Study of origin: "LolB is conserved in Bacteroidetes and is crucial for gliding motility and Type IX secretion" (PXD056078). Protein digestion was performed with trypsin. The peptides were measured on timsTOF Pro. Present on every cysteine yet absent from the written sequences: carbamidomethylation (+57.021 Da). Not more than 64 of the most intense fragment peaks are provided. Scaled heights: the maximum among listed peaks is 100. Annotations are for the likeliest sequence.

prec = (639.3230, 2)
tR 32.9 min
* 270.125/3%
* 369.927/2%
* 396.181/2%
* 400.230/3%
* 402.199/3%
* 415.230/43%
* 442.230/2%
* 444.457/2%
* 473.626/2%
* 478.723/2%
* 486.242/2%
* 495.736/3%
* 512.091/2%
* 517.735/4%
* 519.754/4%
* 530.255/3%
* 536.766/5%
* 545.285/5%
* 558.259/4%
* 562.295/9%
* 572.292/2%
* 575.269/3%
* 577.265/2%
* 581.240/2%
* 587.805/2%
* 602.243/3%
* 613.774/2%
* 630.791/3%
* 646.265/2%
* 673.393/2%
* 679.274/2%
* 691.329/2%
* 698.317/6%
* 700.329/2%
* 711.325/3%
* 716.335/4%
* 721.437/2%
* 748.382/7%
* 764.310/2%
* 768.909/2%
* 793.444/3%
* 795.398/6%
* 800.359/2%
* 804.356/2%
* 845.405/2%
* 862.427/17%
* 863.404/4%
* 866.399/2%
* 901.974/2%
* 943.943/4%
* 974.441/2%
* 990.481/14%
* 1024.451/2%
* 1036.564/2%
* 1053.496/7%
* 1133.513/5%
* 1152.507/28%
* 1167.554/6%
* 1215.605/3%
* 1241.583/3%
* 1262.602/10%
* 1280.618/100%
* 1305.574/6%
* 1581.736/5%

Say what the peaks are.
ion	m/z
y4+	415.230
y8++	495.736
b5+	530.255
y9-NH3++	536.766
y9++	545.285
y5+	562.295
b6-H2O+	698.317
b6+	716.335
y6+	748.382
b7-H2O+	845.405
y7+	862.427
b7+	863.404
y8+	990.481

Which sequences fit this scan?
- STVQNWFPGNK (99%)

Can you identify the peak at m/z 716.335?
At m/z 716.335: b6+, corresponding to the first 6 residues (STVQNW), charge 1+.